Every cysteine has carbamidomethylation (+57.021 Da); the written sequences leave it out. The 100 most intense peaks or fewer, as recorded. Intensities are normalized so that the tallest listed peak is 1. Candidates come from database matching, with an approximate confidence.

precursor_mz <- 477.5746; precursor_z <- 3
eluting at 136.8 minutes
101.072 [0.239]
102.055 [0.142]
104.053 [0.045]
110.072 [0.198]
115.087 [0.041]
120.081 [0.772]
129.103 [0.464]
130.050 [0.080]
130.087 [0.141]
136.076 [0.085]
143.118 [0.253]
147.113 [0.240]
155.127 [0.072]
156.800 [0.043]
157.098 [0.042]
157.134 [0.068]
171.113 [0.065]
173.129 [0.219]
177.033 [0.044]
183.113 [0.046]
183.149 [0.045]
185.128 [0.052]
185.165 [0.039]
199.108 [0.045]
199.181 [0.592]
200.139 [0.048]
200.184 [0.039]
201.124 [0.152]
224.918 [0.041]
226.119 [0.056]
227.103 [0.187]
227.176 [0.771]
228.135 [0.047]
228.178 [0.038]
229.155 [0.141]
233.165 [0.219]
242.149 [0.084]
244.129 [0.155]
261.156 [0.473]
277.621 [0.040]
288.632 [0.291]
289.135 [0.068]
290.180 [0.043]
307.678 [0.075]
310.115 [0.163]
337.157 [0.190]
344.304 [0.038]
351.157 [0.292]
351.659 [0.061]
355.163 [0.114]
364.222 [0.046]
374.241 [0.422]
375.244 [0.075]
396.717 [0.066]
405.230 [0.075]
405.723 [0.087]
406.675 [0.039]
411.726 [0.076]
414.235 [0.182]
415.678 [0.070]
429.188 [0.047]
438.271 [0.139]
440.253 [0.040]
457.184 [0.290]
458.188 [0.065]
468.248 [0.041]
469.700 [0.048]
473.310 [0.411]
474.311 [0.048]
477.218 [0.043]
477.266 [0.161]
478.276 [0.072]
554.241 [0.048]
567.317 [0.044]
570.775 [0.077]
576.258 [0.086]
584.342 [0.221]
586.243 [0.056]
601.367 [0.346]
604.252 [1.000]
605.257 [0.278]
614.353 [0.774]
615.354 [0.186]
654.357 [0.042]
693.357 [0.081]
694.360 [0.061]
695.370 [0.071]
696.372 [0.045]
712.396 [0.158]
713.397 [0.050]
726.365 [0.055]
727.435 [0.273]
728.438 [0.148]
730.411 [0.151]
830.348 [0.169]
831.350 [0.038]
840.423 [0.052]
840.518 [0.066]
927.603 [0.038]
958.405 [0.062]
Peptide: N(deam)GHFFPEQVLNK, 99%
PTMs: deamidation on N1
Formula: C66H95N17O19
Calculated monoisotopic mass: 1429.6990 Da
Protein: Phosphoinositide 3-kinase regulatory subunit 4 (PIK3R4, Q99570)
Protein positions: 269-280
Interpreted peaks: 101.072: imm(Q) | 102.055: imm(E) | 110.072: imm(H) | 120.081: imm(F) | 129.103: y1-H2O | 130.087: y1-NH3 | 147.113: y1 | 199.108: int(PE-CO) | 200.139: int(QV-CO) | 227.103: int(PE) | 228.135: int(QV) | 244.129: y2-NH3 | 261.156: y2 | 310.115: b3 | 351.157: b6^2 | 351.659: b6^2 13C | 355.163: int(PEQ) | 374.241: y3 | 375.244: y3 13C | 405.230: y7-H2O^2 | 405.723: y7-NH3^2 | 406.675: b7-H2O^2 | 414.235: y7^2 | 415.678: b7^2 | 429.188: a4 | 457.184: b4 | 458.188: b4 13C | 473.310: y4 | 474.311: y4 13C | 567.317: int(PEQVL) | 576.258: a5 | 584.342: y5-NH3 | 586.243: b5-H2O | 601.367: y5 | 604.252: b5 | 605.257: b5 13C | 712.396: y6-H2O | 713.397: y6-H2O 13C | 730.411: y6 | 830.348: b7 | 831.350: b7 13C | 958.405: b8

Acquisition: The sample originates from Homo sapiens. Sample conditions: material: cells; strain: 143B.TK- and its rho0 derivative (mixed); method: SILAC labelling, Q Exactive; silac mix: rho0 cells versus parental 143B.TK- cells. Peptides were generated by digestion with trypsin. Frag. method: HCD.